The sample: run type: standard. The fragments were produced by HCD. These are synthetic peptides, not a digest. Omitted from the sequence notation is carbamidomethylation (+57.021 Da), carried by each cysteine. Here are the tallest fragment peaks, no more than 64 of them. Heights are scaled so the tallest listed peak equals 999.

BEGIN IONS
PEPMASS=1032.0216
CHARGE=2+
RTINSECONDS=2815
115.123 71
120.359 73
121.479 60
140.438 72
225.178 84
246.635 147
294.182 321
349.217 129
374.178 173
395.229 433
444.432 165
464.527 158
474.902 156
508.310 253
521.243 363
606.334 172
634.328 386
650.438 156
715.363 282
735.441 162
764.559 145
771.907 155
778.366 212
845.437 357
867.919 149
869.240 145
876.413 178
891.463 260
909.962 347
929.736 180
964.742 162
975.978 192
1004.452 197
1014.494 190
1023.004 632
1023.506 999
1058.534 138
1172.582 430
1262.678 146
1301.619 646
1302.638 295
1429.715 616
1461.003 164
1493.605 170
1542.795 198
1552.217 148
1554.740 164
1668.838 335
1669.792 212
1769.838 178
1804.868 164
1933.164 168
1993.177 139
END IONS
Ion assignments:
294.182,y_2 +FK
395.229,y_3 +T
508.310,y_4 +L
735.441,y_6 +QV
1058.534,y_8 +CY
1172.582,y_9 +N
1301.619,y_10 +E
1429.715,y_11 +K
715.363,y_11(2+)
1542.795,y_12 +I
771.907,y_12(2+)
845.437,y_13(2+) +F
909.962,y_14(2+) +E
374.178,b_3 +IME
521.243,b_4 +F
634.328,b_5 +I
891.463,b_7 +KE
778.366,b_12(2+)
1769.838,b_14 +LT
606.334,a_5
1023.004,prec-18(2+)
1023.506,prec-17(2+)
Sequence: IMEFIKENCYQVLTFK 99%
Mods: only the fixed ones
Chemical formula: C95H147N21O26S2
Precursor error: +0.9 ppm
Matched intensity: 61%
Order not shown by the fragments: I1-M2, C9-Y10, Q11-V12, F15-K16